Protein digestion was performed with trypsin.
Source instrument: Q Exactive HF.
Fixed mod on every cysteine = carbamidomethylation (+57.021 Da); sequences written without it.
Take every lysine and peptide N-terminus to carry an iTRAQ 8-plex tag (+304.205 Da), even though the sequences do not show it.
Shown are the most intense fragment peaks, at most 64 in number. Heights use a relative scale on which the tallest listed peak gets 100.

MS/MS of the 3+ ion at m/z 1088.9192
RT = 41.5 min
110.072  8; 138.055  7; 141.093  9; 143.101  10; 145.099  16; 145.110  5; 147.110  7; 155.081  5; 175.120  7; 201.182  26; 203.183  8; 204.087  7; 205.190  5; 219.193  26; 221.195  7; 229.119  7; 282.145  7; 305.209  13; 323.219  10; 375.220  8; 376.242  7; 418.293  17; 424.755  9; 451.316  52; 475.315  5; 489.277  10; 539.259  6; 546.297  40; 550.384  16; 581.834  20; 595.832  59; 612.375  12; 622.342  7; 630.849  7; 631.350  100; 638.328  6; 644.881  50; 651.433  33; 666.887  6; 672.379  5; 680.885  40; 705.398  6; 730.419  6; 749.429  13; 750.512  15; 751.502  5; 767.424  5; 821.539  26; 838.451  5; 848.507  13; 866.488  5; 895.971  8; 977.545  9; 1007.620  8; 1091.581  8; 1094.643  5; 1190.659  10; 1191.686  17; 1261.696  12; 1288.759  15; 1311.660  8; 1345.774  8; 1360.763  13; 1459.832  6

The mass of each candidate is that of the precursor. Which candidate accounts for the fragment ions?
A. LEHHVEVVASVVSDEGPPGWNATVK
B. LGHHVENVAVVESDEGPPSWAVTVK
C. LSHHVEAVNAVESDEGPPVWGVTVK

The answer is B, LGHHVENVAVVESDEGPPSWAVTVK. How many b and y ions match? 4 for A, 32 for B and 5 for C.

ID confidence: confident, 99%
Fragment assignments:
- imm H, 110.072
- internal GP, 155.081
- internal VE, 229.119
- internal PPS, 282.145
- b(4)++, 375.220
- b(1), 418.293
- b(5)++, 424.755
- y(1), 451.316
- b(2), 475.315
- b(6)++, 489.277
- internal PPSWA, 539.259
- b(7)++, 546.297
- y(2), 550.384
- b(8)++, 595.832
- b(3), 612.375
- b(9)-H2O++, 622.342
- b(9)++, 631.350
- internal PPSWAV, 638.328
- y(9)++, 644.881
- y(3), 651.433
- b(10)-NH3++, 672.379
- b(10)++, 680.885
- b(11)++, 730.419
- b(4), 749.429
- y(4), 750.512
- y(5), 821.539
- b(13)++, 838.451
- b(5), 848.507
- b(14)++, 895.971
- b(6), 977.545
- y(6), 1007.620
- b(7), 1091.581
- y(7), 1094.643
- b(8), 1190.659
- y(8), 1191.686
- b(9), 1261.696
- y(9), 1288.759
- y(10), 1345.774
- b(10), 1360.763
- b(11), 1459.832